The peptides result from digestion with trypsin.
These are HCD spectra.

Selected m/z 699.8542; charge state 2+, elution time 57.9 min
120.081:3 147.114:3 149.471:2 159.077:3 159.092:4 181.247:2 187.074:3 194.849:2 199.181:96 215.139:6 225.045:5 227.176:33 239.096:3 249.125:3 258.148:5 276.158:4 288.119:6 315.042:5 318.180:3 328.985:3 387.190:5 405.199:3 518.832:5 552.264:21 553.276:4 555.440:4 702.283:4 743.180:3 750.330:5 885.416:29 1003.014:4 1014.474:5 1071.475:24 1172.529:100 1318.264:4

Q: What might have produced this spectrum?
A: IITGEWFFEEK (99%)

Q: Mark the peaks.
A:
1172.529 y9
199.181 a2
227.176 b2
885.416 y6
1071.475 y8
552.264 y4
288.119 int(TGE)
215.139 int(IT)
387.190 y3-H2O
258.148 y2-H2O
276.158 y2
159.092 imm. W
405.199 y3
120.081 imm. F
159.077 int(TG)
147.114 y1
187.074 int(GE)

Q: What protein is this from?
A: Synaptotagmin-like protein 5 (SYTL5, Q8TDW5), residues 114 to 124.